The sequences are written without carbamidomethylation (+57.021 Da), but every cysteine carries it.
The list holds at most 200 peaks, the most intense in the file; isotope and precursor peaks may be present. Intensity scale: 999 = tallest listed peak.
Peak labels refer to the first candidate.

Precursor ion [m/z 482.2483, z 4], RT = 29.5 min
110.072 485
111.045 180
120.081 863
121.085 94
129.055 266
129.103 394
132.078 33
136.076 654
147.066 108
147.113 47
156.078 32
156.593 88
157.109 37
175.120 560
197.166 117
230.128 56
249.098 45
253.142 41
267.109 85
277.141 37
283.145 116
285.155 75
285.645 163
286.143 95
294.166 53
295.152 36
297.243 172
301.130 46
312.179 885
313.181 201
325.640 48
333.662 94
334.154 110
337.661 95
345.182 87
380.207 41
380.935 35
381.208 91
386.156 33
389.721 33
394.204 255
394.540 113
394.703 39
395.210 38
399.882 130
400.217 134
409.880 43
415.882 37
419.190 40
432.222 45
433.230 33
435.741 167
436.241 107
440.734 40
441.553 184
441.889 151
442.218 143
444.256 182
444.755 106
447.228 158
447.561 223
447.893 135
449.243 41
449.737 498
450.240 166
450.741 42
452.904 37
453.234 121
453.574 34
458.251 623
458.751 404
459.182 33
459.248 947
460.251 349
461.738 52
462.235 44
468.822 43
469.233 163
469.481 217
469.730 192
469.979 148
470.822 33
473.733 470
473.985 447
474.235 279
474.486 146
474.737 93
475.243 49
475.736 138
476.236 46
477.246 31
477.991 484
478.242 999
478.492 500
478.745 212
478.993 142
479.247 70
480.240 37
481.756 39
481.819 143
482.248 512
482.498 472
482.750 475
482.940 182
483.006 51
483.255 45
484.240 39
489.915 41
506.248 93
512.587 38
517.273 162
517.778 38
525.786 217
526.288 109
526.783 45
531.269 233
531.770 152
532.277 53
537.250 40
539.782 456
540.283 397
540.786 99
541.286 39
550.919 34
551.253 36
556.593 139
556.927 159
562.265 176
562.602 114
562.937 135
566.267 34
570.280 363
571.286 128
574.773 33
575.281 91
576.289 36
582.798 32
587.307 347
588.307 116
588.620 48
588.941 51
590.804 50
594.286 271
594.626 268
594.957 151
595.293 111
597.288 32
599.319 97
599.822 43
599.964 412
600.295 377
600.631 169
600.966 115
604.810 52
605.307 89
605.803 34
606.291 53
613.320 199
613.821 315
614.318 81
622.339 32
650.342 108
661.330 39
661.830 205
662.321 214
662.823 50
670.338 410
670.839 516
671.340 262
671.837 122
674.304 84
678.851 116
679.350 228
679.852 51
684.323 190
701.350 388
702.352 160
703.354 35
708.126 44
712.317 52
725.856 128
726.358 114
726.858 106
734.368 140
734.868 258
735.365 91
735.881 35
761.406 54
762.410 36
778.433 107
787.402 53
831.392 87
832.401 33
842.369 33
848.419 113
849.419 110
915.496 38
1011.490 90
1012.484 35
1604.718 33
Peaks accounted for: 175.120: y1 +R, 312.179: y2 +H, 156.593: y2++, 459.248: y3 +F, 230.128: y3++, 587.307: y4 +Q, 701.350: y5 +N, 848.419: y6 +F, 1011.490: y7 +Y, 506.248: y7++, 574.773: y8++ +H, 562.265: y12+++, 599.964: y13+++ +I, 778.433: b6, 389.721: b6++, 915.496: b7 +H, 458.251: b7++, 539.782: b8++ +Y, 613.320: b9++ +F, 670.338: b10++ +N, 447.228: b10+++, 734.368: b11++ +Q, 489.915: b11+++, 157.109: y1-H2O, 294.166: y2-H2O, 295.152: y2-NH3, 442.218: y3-NH3, 570.280: y4-NH3, 285.645: y4-NH3++, 684.323: y5-NH3, 831.392: y6-NH3, 566.267: y8-NH3++, 761.406: b6-NH3, 381.208: b6-NH3++, 449.243: b7-H2O++, 449.737: b7-NH3++, 531.269: b8-NH3++, 604.810: b9-NH3++, 661.330: b10-H2O++, 661.830: b10-NH3++, 725.856: b11-NH3++, 477.991: precursor-NH3++++, 482.248: precursor++++, 249.098: internal HE-H2O, 267.109: internal HE, 301.130: internal HY, 537.250: internal FNQF, 110.072: Imm-H, 120.081: Imm-F, 136.076: Imm-Y, 121.085: Imm-F isotope, 313.181: y2 isotope, 447.561: b10+++ isotope, 447.893: b10+++ 2nd isotope, 450.240: b7-NH3++ isotope, 450.741: b7-NH3++ 2nd isotope, 458.751: b7++ isotope, 460.251: y3 isotope, 478.242: precursor-NH3++++ isotope, 478.492: precursor-NH3++++ 2nd isotope, 478.745: precursor-NH3++++ 3rd isotope, 482.498: precursor++++ isotope, 482.750: precursor++++ 2nd isotope, 531.770: b8-NH3++ isotope, 532.277: b8-NH3++ 2nd isotope, 540.283: b8++ isotope, 540.786: b8++ 2nd isotope, 541.286: b8++ 3rd isotope, 562.602: y12+++ isotope, 562.937: y12+++ 2nd isotope, 571.286: y4-NH3 isotope, 588.307: y4 isotope, 600.295: y13+++ isotope, 600.631: y13+++ 2nd isotope, 600.966: y13+++ 3rd isotope, 670.839: b10++ isotope, 671.340: b10++ 2nd isotope, 671.837: b10++ 3rd isotope, 702.352: y5 isotope, 703.354: y5 2nd isotope, 726.358: b11-NH3++ isotope, 726.858: b11-NH3++ 2nd isotope, 762.410: b6-NH3 isotope, 832.401: y6-NH3 isotope, 849.419: y6 isotope, 1012.484: y7 isotope
Proposed sequence: KINRHEHYFNQFHR (0.99)
Mods: none
Precursor error: +4.3 ppm
Protein: Calreticulin-3 (CALR3, Q96L12)
Measured neutral mass: 1924.964 Da
Order taken from the database: N3-E6

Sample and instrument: Species: Homo sapiens. The technique used to fragment the peptides was HCD.